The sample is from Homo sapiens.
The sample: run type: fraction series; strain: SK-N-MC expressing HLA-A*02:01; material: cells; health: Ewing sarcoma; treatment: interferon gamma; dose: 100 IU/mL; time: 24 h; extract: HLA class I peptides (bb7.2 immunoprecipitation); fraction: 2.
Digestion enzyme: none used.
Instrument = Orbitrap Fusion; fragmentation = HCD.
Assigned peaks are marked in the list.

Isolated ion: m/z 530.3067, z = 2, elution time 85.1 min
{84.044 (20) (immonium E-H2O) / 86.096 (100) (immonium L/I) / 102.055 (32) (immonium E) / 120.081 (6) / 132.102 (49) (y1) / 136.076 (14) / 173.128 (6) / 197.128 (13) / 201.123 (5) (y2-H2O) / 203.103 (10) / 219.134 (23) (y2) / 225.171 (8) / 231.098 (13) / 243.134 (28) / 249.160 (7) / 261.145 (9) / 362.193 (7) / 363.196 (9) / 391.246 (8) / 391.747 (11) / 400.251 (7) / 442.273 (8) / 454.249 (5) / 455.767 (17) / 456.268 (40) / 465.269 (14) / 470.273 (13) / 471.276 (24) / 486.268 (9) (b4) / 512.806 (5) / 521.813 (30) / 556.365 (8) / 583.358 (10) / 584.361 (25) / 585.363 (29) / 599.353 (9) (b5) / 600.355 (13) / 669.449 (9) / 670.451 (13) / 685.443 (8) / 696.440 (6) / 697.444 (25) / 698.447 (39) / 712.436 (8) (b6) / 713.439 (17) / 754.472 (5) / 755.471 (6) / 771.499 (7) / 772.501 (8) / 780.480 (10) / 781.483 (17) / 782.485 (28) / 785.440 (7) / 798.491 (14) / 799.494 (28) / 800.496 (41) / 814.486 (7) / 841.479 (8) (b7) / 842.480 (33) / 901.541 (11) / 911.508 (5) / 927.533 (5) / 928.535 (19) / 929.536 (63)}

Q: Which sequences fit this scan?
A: RLSEILESL
Chance of being right: 90%
Probably mixed in: RIAELLTEL, 2+, precursor 529.32. Ions: y2 261.145, y3 362.193, b4 470.273, b5 583.358, b6 696.440